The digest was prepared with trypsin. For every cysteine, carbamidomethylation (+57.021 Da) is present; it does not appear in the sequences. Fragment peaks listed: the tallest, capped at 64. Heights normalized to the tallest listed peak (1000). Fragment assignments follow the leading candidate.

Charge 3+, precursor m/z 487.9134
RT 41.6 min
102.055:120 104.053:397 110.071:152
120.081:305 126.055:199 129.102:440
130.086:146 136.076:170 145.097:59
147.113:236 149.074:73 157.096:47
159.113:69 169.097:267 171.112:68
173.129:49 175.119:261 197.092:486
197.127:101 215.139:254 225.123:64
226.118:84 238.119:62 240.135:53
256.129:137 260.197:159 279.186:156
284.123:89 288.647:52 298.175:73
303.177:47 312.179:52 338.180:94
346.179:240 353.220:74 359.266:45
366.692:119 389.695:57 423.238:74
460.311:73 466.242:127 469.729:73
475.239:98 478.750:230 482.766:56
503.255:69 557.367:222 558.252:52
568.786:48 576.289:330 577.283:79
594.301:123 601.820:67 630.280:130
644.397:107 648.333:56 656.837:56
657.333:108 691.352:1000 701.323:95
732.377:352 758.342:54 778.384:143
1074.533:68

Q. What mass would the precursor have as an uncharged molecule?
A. Computed: 1460.718 Da. Method: (m/z − 1.00728) × 3.

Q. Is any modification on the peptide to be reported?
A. Modifications to report: none.

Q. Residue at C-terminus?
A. K, lysine.

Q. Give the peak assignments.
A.
129.102: y1-H2O
104.053: M immonium
147.113: y1
557.367: y5
260.197: y2
279.186: y5^2
130.086: y1-NH3
102.055: E immonium
657.333: y12-NH3^2
644.397: y6
460.311: y4
1074.533: y10
601.820: y11^2
656.837: y12-H2O^2
359.266: y3

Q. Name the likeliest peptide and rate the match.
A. MQKDGEESPTVLK (99%)

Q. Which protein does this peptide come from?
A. Organic cation/carnitine transporter 2 (Slc22a5, Q9Z0E8), residues 541 to 553.